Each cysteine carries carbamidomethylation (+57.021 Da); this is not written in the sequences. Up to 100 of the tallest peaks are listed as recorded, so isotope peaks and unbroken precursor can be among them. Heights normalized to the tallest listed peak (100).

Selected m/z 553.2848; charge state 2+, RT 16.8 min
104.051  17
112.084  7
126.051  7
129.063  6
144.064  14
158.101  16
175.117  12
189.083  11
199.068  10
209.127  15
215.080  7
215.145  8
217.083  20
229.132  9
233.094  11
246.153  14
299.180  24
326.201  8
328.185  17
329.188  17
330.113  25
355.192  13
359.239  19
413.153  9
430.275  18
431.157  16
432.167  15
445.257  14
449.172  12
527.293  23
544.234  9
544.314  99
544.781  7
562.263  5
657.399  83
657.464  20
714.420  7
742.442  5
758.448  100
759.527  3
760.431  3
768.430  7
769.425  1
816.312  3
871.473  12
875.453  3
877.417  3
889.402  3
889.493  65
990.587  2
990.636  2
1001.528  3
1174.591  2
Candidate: DTMTINALAR (confidence 99%)
Molecular formula: C45H80N14O16S
Theoretical neutral mass: 1104.5597 Da
Measured neutral mass: 1104.555 Da
Order not shown by the fragments: D1-T2
Peak labels:
m/z 175.117: y(1)
m/z 246.153: y(2)
m/z 359.239: y(3)
m/z 430.275: y(4)
m/z 544.314: y(5)
m/z 657.399: y(6)
m/z 758.448: y(7)
m/z 889.493: y(8)
m/z 445.257: y(8) 2+
m/z 217.083: b(2)
m/z 449.172: b(4)
m/z 562.263: b(5)
m/z 229.132: y(2)-NH3
m/z 527.293: y(5)-NH3
m/z 871.473: y(8)-H2O
m/z 199.068: b(2)-H2O
m/z 330.113: b(3)-H2O
m/z 431.157: b(4)-H2O
m/z 544.234: b(5)-H2O
m/z 189.083: a(2)
m/z 544.781: prec-NH3 2+
m/z 233.094: TM internal
m/z 104.051: imm(M)

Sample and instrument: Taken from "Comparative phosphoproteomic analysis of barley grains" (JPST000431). Experimental condition: organism: Hordeum vulgare; material: seed embryo; extract: phosphopeptide enrichment (HAMMOC). Digested with trypsin. Note that the instrument was TripleTOF 5600.